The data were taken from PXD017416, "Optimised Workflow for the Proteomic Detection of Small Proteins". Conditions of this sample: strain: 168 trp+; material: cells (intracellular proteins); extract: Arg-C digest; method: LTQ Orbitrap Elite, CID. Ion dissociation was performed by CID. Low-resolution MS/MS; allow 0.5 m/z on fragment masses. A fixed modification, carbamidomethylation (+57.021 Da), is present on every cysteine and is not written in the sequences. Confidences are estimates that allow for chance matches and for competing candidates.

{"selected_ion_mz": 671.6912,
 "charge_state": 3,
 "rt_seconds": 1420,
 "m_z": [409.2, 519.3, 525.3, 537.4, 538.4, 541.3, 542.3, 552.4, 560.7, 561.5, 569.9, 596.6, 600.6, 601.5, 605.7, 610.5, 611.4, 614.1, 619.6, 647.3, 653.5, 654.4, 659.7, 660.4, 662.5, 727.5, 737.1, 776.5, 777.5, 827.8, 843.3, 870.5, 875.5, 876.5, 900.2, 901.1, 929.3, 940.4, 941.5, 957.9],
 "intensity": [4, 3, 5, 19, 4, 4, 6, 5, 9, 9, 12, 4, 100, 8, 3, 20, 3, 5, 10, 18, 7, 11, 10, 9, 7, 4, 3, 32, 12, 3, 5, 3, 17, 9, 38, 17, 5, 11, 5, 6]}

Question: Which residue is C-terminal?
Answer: K = lysine.

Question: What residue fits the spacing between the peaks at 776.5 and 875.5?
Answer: Delta = 99.0; match: valine (V) (residue mass 99.1).

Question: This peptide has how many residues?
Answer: 21 amino acid residues.

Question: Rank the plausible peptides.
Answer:
1. VGGDNVKVGNPTVEGATVTAK (99%)

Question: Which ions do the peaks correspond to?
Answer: 600.6 y18+++, 900.2 y18++, 776.5 y8, 610.5 b13-H2O++, 537.4 y11++, 647.3 y7, 875.5 y9, 777.5 y8 iso1, 569.9 b12++, 940.4 b10, 619.6 b13++, 876.5 y9 iso1, 560.7 b12-H2O++, 542.3 b6, 941.5 b10 iso1

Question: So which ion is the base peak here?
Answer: m/z 600.6 is assigned as y18+++, that is, the last 18 residues (DNVKVGNPTVEGATVTAK), charge 3+.

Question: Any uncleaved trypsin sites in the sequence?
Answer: The chain stayed uncut after K7, which makes 1.

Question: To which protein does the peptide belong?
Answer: Large ribosomal subunit protein bL21 (rplU, P26908), residues 41 to 61.